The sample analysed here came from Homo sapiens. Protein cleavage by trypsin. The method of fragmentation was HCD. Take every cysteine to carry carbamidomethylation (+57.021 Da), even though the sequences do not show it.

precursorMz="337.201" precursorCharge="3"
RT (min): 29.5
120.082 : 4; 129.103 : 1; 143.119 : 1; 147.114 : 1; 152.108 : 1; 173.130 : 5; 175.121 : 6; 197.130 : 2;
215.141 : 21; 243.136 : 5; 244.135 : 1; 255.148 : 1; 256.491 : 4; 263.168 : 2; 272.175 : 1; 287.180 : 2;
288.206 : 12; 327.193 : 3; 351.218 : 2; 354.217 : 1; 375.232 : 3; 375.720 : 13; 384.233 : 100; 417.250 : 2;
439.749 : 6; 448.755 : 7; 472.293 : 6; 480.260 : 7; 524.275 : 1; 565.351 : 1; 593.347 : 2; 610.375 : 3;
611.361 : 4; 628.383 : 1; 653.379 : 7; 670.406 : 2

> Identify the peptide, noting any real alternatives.
LEPPRELR
ID confidence: 99%

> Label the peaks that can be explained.
384.233 (y6 2+), 215.141 (a2), 375.720 (y6-NH3 2+), 288.206 (y2), 653.379 (y5-NH3), 448.755 (y7 2+), 480.260 (int(EPPR)), 439.749 (y7-H2O 2+), 175.121 (y1), 243.136 (b2), 256.491 (y6 3+), 327.193 (y5-NH3 2+), 375.232 (y6-H2O 2+), 670.406 (y5), 417.250 (y3), 287.180 (y4 2+), 593.347 (b5), 351.218 (int(PPR)), 565.351 (a5)